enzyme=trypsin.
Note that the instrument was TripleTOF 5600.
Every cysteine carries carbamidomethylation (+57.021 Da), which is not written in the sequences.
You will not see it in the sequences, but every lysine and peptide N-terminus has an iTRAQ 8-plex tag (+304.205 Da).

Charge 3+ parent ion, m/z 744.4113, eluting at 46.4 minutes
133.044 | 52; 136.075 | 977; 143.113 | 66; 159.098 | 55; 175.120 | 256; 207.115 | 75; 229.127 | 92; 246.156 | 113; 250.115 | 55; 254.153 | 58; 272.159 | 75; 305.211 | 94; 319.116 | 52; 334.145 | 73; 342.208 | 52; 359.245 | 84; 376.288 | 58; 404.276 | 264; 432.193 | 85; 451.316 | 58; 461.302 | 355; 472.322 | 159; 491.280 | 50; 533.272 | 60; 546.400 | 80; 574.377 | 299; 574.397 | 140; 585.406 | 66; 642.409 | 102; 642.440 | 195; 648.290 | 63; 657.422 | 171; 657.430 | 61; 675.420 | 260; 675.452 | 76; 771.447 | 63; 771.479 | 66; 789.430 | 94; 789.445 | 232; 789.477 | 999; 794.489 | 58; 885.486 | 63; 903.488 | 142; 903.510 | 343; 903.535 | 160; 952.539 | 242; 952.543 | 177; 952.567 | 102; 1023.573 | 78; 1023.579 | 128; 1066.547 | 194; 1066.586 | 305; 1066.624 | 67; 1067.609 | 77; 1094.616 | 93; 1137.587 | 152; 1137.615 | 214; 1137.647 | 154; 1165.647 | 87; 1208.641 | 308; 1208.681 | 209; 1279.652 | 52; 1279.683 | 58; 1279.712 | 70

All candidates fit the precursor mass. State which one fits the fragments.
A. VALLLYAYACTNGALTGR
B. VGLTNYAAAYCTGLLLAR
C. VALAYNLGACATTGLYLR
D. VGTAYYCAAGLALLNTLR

(B)
Matches among the b and y ions: 3 for A, 19 for B, 2 for C and 3 for D.

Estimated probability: 99%
Peak identities: 133.044: Imm-C(cam) | 136.075: Imm-Y | 175.120: y1 | 229.127: y2-NH3 | 246.156: y2 | 272.159: int. GLT | 305.211: intact tag | 342.208: y3-NH3 | 359.245: y3 | 376.288: a1 | 404.276: b1 | 432.193: int. CTGL | 461.302: b2 | 472.322: y4 | 546.400: a3 | 574.377: b3 | 585.406: y5 | 642.440: y6 | 657.422: b4-H2O | 771.479: b5-H2O | 789.477: b5 | 885.486: y8-H2O | 903.510: y8 | 952.539: b6 | 1023.579: b7 | 1066.586: y9 | 1066.624: a8 | 1094.616: b8 | 1137.615: y10 | 1165.647: b9 | 1208.641: y11 | 1279.683: y12